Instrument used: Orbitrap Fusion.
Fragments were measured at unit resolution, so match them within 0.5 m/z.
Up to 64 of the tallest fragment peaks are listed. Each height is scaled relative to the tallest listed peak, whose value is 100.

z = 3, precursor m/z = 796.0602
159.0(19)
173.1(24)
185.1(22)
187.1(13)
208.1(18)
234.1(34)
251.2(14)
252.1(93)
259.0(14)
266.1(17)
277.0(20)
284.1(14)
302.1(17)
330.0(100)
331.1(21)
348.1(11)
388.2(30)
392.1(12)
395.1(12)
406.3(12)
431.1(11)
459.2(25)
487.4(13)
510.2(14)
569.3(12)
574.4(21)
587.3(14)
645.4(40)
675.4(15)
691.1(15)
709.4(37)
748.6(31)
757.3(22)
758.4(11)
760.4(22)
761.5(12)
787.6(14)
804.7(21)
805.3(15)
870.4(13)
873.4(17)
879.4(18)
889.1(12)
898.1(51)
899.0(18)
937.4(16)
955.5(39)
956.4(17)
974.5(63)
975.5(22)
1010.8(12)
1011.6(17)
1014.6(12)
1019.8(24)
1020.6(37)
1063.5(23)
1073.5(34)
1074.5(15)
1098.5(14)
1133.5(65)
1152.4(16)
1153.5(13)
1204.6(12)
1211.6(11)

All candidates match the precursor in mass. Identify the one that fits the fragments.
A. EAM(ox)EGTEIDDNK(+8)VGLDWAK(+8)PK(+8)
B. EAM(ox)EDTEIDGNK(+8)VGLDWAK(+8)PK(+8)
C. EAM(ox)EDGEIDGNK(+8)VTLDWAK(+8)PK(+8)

C
Matching the b and y ions to the spectrum gives 10 for A, 11 for B and 18 for C.

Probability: 98%
Assigned peaks: 159.0 imm. W; 173.1 a2; 234.1 y2-18; 252.1 y2; 330.0 b3-18; 348.1 b3; 388.2 y3; 459.2 y4; 645.4 y5; 691.1 y12(2+); 748.6 y13(2+); 757.3 b14(2+); 760.4 y6; 761.5 y6 isotope; 873.4 y7; 889.1 y16-18(2+); 898.1 y16(2+); 955.5 y17(2+); 974.5 y8; 975.5 y8 isotope; 1073.5 y9; 1074.5 y9 isotope